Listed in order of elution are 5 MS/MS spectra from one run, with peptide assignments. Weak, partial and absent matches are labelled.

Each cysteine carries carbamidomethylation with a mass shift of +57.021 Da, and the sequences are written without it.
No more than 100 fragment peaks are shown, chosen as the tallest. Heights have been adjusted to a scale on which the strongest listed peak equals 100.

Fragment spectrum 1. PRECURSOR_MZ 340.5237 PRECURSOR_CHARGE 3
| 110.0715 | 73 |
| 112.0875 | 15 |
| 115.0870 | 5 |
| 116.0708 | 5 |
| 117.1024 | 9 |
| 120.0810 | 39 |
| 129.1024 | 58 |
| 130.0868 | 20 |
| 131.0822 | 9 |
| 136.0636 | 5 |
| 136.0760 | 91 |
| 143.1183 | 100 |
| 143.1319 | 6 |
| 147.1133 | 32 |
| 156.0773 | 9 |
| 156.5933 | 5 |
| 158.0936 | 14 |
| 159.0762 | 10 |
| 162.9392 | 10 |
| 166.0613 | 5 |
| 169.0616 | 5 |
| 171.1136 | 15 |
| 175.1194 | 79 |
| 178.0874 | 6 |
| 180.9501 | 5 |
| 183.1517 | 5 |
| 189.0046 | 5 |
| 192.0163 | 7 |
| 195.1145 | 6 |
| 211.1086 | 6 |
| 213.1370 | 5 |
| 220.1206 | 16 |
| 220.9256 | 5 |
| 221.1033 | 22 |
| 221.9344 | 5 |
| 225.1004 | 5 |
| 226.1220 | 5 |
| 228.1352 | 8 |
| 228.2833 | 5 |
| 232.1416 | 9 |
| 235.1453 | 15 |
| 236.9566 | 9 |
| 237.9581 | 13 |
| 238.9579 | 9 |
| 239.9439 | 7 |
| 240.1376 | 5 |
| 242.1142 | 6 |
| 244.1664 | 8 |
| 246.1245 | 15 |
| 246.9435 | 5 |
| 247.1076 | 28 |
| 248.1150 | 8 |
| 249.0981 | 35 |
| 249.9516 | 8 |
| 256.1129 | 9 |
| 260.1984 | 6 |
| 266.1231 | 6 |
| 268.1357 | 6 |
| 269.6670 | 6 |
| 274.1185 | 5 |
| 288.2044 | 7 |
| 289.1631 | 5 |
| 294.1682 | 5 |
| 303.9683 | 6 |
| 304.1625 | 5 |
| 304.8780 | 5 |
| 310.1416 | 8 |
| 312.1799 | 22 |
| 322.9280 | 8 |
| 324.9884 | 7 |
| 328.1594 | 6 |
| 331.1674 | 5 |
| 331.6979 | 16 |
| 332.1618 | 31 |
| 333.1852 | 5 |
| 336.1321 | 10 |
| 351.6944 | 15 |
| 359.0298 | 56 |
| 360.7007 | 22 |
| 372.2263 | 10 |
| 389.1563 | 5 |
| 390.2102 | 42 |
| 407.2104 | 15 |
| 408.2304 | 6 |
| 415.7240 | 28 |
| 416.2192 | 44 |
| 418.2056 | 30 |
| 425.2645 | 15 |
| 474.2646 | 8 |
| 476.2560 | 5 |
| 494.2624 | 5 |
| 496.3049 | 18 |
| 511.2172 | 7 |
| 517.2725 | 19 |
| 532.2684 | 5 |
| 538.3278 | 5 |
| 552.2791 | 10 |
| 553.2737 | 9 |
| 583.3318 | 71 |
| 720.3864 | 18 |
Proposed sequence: AVQHSALHR isolated at M+1
Match probability: 0.99
Matched intensity: 37%
Assigned peaks:
* 175.12 = y1+
* 312.18 = y2+
* 156.59 = y2++
* 425.26 = y3+
* 213.14 = y3++
* 496.30 = y4+
* 583.33 = y5+
* 720.39 = y6+
* 360.70 = y6++
* 474.26 = y8++
* 171.11 = b2+
* 158.09 = y1-NH3+
* 294.17 = y2-H2O+
* 240.14 = y4-NH3++
* 351.69 = y6-H2O++
* 415.72 = y7-H2O++
* 416.22 = y7-NH3++
* 143.12 = a2+
* 110.07 = imm(H)
* 112.09 = imm(R-NH3)

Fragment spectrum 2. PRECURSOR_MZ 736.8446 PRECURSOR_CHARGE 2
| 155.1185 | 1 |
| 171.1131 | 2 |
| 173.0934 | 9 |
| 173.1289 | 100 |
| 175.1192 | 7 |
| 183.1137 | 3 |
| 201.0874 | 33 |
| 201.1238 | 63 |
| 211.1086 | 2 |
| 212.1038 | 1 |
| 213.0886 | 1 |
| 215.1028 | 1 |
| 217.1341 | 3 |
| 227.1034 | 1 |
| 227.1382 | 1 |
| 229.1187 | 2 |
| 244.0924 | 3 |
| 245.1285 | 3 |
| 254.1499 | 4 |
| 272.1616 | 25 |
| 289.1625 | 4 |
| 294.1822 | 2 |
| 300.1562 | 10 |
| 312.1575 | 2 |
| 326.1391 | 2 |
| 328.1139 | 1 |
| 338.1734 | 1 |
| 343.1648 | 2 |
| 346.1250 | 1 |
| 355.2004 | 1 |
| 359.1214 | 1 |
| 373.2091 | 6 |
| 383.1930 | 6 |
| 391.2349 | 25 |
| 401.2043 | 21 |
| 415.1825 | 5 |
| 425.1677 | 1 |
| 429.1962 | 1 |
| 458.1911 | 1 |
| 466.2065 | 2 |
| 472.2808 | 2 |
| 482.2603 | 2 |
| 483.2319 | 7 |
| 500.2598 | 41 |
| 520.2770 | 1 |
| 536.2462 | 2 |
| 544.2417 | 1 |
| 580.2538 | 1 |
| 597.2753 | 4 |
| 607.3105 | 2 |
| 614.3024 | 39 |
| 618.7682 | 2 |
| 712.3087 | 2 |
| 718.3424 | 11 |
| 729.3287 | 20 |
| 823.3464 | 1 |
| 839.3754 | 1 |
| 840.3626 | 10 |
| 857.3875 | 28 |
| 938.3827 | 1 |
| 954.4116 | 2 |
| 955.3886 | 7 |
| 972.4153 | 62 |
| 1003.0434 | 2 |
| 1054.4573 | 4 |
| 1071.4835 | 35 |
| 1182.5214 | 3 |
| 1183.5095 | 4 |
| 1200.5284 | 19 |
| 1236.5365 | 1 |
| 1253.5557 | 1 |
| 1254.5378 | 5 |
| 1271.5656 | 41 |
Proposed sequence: TVAEVDQDNPNNR isolated at M+1
Match probability: 0.99
Matched intensity: 78%
Assigned peaks:
* 175.12 = y1+
* 289.16 = y2+
* 500.26 = y4+
* 614.30 = y5+
* 729.33 = y6+
* 857.39 = y7+
* 429.20 = y7++
* 1071.48 = y9+
* 536.25 = y9++
* 1200.53 = y10+
* 1271.57 = y11+
* 201.12 = b2+
* 272.16 = b3+
* 401.20 = b4+
* 483.23 = y4-NH3+
* 597.28 = y5-NH3+
* 712.31 = y6-NH3+
* 839.38 = y7-H2O+
* 1054.46 = y9-NH3+
* 1182.52 = y10-H2O+
* 1253.56 = y11-H2O+
* 1254.54 = y11-NH3+
* 183.11 = b2-H2O+
* 254.15 = b3-H2O+
* 383.19 = b4-H2O+
* 482.26 = b5-H2O+
* 954.41 = b9-H2O+
* 173.13 = a2+
* 373.21 = a4+
* 171.11 = internal-VA
* 173.09 = internal-AE-CO
* 201.09 = internal-AE
* 211.11 = internal-EV-H2O
* 212.10 = internal-NP
* 215.10 = internal-VD
* 229.12 = internal-EV
* 244.09 = internal-DQ
* 300.16 = internal-VAE
* 343.16 = internal-VDQ
* 359.12 = internal-DQD
* 415.18 = internal-AEVD
* 458.19 = internal-VDQD

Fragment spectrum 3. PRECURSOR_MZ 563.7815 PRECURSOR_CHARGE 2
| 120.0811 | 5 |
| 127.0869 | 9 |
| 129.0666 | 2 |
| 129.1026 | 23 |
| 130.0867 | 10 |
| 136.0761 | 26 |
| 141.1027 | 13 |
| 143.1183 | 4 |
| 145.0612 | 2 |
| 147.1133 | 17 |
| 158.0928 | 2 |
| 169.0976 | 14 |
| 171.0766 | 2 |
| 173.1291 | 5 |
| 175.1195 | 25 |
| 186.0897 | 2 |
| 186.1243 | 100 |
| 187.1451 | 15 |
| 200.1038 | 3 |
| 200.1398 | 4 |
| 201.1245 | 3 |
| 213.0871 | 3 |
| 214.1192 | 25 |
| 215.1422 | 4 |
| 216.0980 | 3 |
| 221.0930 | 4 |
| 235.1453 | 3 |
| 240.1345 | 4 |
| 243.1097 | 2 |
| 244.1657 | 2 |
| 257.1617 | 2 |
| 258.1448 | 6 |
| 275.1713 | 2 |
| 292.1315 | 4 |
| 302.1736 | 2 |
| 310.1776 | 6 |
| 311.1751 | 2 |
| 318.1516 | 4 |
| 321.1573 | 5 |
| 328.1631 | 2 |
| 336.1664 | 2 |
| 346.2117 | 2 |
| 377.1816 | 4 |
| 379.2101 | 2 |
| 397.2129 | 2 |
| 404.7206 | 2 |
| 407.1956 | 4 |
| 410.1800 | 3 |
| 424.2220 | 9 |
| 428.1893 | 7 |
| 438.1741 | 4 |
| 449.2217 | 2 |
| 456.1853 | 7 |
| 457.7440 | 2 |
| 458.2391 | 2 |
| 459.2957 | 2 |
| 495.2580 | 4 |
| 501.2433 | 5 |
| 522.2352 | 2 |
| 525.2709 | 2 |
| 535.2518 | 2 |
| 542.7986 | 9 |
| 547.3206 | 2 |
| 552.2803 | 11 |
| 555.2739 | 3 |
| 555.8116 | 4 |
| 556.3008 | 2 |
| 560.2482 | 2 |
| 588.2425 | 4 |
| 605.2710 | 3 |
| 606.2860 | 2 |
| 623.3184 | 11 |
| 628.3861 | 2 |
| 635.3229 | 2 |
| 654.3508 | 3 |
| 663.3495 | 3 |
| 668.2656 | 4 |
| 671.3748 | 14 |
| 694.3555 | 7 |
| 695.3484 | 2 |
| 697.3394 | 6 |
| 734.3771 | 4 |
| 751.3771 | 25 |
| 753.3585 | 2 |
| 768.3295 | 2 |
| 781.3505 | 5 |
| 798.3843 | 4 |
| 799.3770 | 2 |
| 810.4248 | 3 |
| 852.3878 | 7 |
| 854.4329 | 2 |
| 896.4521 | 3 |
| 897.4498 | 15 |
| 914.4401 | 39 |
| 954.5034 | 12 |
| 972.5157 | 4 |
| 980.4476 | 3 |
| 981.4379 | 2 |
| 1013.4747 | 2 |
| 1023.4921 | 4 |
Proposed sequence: SGSSHPDLAQK
Match probability: 0.90
Matched intensity: 19% | Specificity: one end was not made by the enzyme
Assigned peaks:
* 147.11 = y1+
* 275.17 = y2+
* 346.21 = y3+
* 459.30 = y4+
* 671.37 = y6+
* 404.72 = y7++
* 145.06 = b2+
* 456.19 = b5+
* 668.27 = b7+
* 781.35 = b8+
* 852.39 = b9+
* 980.45 = b10+
* 129.10 = y1-H2O+
* 130.09 = y1-NH3+
* 257.16 = y2-H2O+
* 258.14 = y2-NH3+
* 654.35 = y6-NH3+
* 438.17 = b5-H2O+
* 428.19 = a5+
* 753.36 = a8+

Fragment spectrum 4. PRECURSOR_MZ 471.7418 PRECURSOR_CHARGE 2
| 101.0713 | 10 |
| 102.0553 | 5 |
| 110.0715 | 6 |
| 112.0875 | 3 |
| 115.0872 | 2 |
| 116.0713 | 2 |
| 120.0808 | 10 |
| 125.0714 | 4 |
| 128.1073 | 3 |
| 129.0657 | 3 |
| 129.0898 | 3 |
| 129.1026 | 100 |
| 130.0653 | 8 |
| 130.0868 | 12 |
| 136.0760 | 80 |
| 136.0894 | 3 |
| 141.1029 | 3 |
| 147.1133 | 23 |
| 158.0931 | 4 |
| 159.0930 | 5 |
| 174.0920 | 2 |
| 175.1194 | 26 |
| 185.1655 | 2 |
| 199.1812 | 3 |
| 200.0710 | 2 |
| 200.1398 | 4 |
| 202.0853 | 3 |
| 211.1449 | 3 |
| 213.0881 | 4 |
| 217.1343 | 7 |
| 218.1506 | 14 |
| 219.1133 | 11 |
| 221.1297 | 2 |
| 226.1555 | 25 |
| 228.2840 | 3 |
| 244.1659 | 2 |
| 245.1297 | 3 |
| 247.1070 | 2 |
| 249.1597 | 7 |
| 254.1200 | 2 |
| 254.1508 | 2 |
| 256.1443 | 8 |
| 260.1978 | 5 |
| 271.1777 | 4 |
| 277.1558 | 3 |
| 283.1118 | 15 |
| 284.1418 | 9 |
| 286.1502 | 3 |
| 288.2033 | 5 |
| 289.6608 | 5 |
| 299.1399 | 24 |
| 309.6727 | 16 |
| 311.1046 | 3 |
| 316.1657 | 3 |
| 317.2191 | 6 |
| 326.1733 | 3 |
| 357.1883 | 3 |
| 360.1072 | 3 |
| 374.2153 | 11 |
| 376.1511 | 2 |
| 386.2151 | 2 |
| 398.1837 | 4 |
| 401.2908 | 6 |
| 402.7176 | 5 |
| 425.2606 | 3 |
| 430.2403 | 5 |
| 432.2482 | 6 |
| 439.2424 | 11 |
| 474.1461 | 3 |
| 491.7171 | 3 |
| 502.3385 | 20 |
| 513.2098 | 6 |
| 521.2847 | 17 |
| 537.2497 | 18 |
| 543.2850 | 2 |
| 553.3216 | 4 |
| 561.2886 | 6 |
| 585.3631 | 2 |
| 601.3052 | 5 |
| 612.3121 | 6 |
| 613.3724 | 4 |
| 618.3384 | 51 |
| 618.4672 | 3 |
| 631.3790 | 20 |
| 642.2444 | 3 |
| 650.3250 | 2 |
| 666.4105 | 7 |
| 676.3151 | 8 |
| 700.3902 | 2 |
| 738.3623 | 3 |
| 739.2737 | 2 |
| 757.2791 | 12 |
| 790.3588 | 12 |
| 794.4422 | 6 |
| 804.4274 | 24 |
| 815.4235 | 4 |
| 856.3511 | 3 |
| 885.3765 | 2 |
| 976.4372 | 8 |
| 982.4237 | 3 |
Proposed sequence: M[Oxidation]YETLLR isolated at M+1
Match probability: 0.95
Matched intensity: 25%
Assigned peaks:
* 175.12 = y1+
* 288.20 = y2+
* 401.29 = y3+
* 502.34 = y4+
* 631.38 = y5+
* 794.44 = y6+
* 311.10 = b2+
* 158.09 = y1-NH3+
* 271.18 = y2-NH3+
* 613.37 = y5-H2O+
* 247.11 = b2-CH4SO+
* 376.15 = b3-CH4SO+
* 283.11 = a2+
* 439.24 = parent-CH4SO++
* 102.06 = imm(E)
* 112.09 = imm(R-NH3)
* 136.08 = imm(Y)

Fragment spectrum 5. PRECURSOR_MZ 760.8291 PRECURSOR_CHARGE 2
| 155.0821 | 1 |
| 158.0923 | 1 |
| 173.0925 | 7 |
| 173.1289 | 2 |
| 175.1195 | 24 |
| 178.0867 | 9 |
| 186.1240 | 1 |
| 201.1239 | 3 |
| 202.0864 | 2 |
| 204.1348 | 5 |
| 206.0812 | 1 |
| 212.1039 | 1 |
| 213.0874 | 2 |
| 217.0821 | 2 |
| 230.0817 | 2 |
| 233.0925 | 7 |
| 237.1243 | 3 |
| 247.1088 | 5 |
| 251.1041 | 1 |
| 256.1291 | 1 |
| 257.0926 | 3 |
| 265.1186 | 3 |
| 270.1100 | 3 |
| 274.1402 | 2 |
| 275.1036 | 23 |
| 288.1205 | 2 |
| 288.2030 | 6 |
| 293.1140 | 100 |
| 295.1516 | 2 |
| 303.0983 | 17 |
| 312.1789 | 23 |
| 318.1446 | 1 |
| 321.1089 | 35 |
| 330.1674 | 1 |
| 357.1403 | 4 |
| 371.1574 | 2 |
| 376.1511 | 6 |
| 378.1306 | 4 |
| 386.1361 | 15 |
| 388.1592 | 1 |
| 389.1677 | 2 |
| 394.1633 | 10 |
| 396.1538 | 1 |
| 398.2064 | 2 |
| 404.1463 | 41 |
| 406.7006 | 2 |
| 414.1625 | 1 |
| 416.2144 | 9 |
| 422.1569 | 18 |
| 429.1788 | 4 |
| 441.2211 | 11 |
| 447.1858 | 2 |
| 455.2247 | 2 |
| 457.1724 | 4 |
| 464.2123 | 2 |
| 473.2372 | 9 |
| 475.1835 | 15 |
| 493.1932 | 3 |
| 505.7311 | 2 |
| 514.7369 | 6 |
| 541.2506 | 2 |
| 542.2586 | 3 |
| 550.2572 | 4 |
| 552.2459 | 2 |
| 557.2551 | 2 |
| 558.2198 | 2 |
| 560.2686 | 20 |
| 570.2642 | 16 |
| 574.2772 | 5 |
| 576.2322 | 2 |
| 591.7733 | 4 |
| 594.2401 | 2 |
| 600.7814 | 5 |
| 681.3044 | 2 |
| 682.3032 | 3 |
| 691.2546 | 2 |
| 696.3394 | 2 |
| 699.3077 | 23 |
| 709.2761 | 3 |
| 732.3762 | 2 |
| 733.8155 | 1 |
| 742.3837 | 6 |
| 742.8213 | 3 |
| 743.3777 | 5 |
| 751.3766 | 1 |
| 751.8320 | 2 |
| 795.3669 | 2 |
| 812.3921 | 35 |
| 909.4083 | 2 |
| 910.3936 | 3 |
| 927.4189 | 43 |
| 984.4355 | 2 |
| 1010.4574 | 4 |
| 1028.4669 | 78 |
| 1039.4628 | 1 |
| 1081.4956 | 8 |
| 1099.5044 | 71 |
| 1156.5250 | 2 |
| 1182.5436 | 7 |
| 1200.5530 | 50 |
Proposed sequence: [Acetyl]-DYTATDLEEEHR
Match probability: 0.80
Assigned peaks:
* 175.12 = y1+
* 312.18 = y2+
* 441.22 = y3+
* 570.26 = y4+
* 699.31 = y5+
* 812.39 = y6+
* 406.70 = y6++
* 927.42 = y7+
* 464.21 = y7++
* 1028.47 = y8+
* 514.74 = y8++
* 1099.50 = y9+
* 550.26 = y9++
* 1200.55 = y10+
* 600.78 = y10++
* 321.11 = b2+
* 422.16 = b3+
* 493.19 = b4+
* 594.24 = b5+
* 709.28 = b6+
* 158.09 = y1-NH3+
* 295.15 = y2-NH3+
* 795.37 = y6-NH3+
* 909.41 = y7-H2O+
* 910.39 = y7-NH3+
* 1010.46 = y8-H2O+
* 505.73 = y8-H2O++
* 1081.50 = y9-H2O+
* 541.25 = y9-H2O++
* 1182.54 = y10-H2O+
* 591.77 = y10-H2O++
* 303.10 = b2-H2O+
* 404.15 = b3-H2O+
* 475.18 = b4-H2O+
* 576.23 = b5-H2O+
* 691.25 = b6-H2O+
* 293.11 = a2+
* 394.16 = a3+
* 751.83 = parent-H2O++
* 155.08 = internal-TA-H2O
* 173.09 = internal-TA
* 217.08 = internal-TD
* 237.12 = internal-YT-CO
* 247.11 = internal-YT-H2O
* 256.13 = internal-TAT-H2O
* 265.12 = internal-YT
* 270.11 = internal-ATD-H2O
* 274.14 = internal-TAT
* 288.12 = internal-ATD
* 330.17 = internal-TDL
* 389.17 = internal-TATD
* 396.15 = internal-EEH

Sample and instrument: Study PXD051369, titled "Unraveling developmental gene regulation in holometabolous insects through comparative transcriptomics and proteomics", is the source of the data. The sample was obtained from Bombyx mori. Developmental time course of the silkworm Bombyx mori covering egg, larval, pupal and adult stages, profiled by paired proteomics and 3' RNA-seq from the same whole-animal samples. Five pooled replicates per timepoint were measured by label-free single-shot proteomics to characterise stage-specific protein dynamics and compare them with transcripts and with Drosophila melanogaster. Conditions of this sample: material: whole animal; time: pupa, day 3 post-pupation; stage: pupa. Peptides were generated by digestion with trypsin. Acquired on Orbitrap Exploris 480 with HCD.